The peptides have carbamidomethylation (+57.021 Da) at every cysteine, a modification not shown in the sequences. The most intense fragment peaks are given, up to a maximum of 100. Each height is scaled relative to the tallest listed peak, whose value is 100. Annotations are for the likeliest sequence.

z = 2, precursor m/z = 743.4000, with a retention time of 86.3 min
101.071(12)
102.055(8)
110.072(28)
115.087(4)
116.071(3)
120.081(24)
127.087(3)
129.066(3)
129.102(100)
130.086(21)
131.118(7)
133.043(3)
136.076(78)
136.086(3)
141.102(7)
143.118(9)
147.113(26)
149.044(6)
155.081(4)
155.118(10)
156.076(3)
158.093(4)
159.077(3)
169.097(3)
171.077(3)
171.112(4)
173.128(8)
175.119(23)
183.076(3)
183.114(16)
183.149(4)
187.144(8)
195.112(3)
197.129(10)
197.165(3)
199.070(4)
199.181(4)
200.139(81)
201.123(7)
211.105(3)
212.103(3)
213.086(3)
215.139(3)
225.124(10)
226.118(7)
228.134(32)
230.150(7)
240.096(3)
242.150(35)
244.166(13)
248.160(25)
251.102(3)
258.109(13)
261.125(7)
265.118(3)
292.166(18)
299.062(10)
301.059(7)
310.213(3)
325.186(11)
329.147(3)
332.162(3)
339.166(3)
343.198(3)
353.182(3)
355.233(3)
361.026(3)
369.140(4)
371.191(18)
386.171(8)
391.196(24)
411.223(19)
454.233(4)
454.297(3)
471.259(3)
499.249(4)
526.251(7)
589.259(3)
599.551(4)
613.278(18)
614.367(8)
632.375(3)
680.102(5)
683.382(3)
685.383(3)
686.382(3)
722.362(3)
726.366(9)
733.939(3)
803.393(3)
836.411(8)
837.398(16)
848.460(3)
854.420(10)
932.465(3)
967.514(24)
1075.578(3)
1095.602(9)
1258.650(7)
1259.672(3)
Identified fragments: 147.113 y1 +K, 248.160 y2 +T, 411.223 y3 +Y, 526.251 y4 +D, 613.278 y5 +S, 726.366 y6 +L, 854.420 y7 +Q, 967.514 y8 +I, 1095.602 y9 +K, 1258.650 y10 +Y, 686.382 y11++ +L, 228.134 b2 +NL, 391.196 b3 +Y, 632.375 b5 +KI, 1075.578 b9, 129.102 y1-H2O, 130.086 y1-NH3, 230.150 y2-H2O, 836.411 y7-H2O, 837.398 y7-NH3, 211.105 b2-NH3, 614.367 b5-H2O, 200.139 a2, 173.128 internal LS-CO, 183.114 internal LS-H2O, 201.123 internal LS, 242.150 internal IQ, 265.118 internal YT, 292.166 internal YK, 355.233 internal IQL, 101.071 Q immonium, 136.076 Y immonium
Sequence: NLYKIQLSDYTK [99%]
Mods: none | Elemental formula: C68H108N16O21 | Backbone bonds with an ion: 11 of 11 | Organism: Homo sapiens | Measured neutral mass: 1484.785 Da | Residues whose order the peaks leave open: none

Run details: Source species: Homo sapiens. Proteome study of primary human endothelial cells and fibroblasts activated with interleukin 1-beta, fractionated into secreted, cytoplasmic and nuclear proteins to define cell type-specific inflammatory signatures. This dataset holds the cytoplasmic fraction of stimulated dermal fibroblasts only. Cells stimulated with interleukin 1-beta, fractionated into cytoplasmic protein fraction, digested for bottom-up proteomics; data-dependent acquisition on a Q Exactive orbitrap, MaxQuant label-free quantification. Protease: trypsin. Fragment ions were generated by HCD.